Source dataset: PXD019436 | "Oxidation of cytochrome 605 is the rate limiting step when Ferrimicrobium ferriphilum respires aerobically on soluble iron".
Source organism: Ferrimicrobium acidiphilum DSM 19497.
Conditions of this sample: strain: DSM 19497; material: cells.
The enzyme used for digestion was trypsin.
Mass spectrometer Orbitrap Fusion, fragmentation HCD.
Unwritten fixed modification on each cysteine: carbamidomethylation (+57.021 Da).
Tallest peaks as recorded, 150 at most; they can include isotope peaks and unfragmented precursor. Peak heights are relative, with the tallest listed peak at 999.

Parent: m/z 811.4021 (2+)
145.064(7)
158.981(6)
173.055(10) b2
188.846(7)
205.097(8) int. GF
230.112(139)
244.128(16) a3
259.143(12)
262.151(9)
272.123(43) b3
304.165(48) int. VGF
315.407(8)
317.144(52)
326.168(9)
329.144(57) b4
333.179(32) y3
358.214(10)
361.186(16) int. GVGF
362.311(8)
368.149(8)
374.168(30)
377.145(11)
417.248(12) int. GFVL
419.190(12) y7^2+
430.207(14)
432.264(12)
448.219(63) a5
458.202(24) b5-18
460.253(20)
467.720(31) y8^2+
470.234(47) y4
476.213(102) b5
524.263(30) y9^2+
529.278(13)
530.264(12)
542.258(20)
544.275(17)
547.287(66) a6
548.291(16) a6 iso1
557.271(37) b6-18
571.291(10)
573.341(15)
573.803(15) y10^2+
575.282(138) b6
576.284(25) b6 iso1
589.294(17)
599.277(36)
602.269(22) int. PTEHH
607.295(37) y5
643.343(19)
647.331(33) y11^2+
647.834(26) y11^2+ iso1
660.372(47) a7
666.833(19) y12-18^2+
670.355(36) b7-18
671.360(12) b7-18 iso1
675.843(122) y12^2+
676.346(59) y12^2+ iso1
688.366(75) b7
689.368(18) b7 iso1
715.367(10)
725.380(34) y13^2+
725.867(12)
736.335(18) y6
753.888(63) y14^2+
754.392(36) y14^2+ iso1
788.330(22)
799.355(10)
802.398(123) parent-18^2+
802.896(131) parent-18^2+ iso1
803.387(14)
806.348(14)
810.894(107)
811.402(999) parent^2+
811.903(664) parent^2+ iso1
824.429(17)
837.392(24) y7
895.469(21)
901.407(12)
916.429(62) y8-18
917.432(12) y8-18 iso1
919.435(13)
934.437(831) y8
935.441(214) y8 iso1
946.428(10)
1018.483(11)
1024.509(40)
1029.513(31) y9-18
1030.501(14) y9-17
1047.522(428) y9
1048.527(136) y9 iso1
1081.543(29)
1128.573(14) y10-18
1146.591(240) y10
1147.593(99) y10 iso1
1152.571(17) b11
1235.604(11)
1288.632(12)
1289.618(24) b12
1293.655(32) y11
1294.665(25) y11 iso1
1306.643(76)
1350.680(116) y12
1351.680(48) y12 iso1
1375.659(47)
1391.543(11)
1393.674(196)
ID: DGVGFVLPTEHHGEK (99%)
Modified residues: none
Chemical formula: C72H108N20O23
Mass error: +0.0 ppm
Intensity explained: 83%
Cleavages seen: 12 of 14
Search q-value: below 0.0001
Protein match: L-2,4-diaminobutyrate decarboxylase (ddc, A0A0D8FQK6)
Precursor neutral mass: 1620.790 Da